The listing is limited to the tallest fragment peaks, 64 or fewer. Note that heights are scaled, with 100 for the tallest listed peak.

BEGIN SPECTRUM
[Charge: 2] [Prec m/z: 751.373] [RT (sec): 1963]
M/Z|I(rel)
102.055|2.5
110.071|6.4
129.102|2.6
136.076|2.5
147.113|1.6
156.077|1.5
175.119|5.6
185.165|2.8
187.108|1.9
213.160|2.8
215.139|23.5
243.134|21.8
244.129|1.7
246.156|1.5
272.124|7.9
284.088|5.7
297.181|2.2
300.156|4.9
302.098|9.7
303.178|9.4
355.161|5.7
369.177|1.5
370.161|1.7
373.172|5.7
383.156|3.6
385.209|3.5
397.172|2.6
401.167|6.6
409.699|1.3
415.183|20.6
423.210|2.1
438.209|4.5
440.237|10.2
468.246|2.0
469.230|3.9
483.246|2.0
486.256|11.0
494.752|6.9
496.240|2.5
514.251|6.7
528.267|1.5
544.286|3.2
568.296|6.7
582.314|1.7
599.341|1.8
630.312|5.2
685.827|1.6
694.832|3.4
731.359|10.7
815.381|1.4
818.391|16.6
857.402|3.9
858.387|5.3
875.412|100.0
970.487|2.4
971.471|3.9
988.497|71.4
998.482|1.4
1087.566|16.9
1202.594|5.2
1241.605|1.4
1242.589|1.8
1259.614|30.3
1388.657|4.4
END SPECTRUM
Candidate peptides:
- LEGDVLGSYQHGAR	50%
- IEGDVLGSYQHGAR	50%
The sequence fits with Ile and with Leu.
Neutral mass: 1500.731 Da
Annotation under the best match: 175.119 = y1 | 246.156 = y2 | 303.178 = y3 | 440.237 = y4 | 568.296 = y5 | 731.359 = y6 | 818.391 = y7 | 409.699 = y7²⁺ | 875.412 = y8 | 438.209 = y8²⁺ | 988.497 = y9 | 494.752 = y9²⁺ | 1087.566 = y10 | 544.286 = y10²⁺ | 1202.594 = y11 | 1259.614 = y12 | 630.312 = y12²⁺ | 1388.657 = y13 | 694.832 = y13²⁺ | 243.134 = b2 | 300.156 = b3 | 415.183 = b4 | 514.251 = b5 | 423.210 = y4-NH3 | 857.402 = y8-H2O | 858.387 = y8-NH3 | 970.487 = y9-H2O | 971.471 = y9-NH3 | 1241.605 = y12-H2O | 1242.589 = y12-NH3 | 685.827 = y13-H2O²⁺ | 397.172 = b4-H2O | 496.240 = b5-H2O | 215.139 = a2 | 486.256 = a5 | 185.165 = int(VL-CO) | 213.160 = int(VL) | 272.124 = int(GDV) | 284.088 = int(EGD-H2O) | 302.098 = int(EGD) | 385.209 = int(GDVL) | 401.167 = int(EGDV) | 102.055 = imm(E) | 110.071 = imm(H) | 136.076 = imm(Y)

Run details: Proteins were proteolysed with trypsin. Acquired with HCD fragmentation.